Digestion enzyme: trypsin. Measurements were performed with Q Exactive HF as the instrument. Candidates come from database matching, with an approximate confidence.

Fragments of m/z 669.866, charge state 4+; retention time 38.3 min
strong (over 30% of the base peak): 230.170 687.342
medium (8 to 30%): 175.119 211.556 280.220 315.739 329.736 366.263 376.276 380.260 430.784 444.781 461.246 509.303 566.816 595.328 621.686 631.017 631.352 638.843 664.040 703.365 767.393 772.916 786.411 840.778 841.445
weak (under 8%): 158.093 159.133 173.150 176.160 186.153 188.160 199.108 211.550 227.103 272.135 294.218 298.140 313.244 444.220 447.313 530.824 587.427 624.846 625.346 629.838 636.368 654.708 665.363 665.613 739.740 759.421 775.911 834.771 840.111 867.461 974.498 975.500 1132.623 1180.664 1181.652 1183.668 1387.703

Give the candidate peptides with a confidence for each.
[+229.1629]-K[+229.1629]ATEEDGSEQK[+229.1629]VPEATNR, near certain

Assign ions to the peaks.
158.093 y1-NH3, 175.119 y1, 199.108 internal-PE-CO, 227.103 internal-PE, 230.170 tag ion, 272.135 y2-NH3, 294.218 b1^2, 298.140 internal-PEA, 329.736 b2^2, 380.260 b3^2, 444.220 y4-NH3, 444.781 b4^2, 461.246 y4, 509.303 b5^2, 566.816 b6^2, 587.427 b1, 595.328 b7^2, 629.838 b8-H2O^2, 631.017 b11^3, 631.352 b11^3+i, 636.368 y9^2, 638.843 b8^2, 664.040 b12^3, 665.363 precursor-H2O^4, 665.613 precursor-NH3^4, 687.342 y6, 703.365 b9^2, 767.393 b10^2, 772.916 y12^2, 786.411 y7, 1132.623 b6, 1387.703 b9-H2O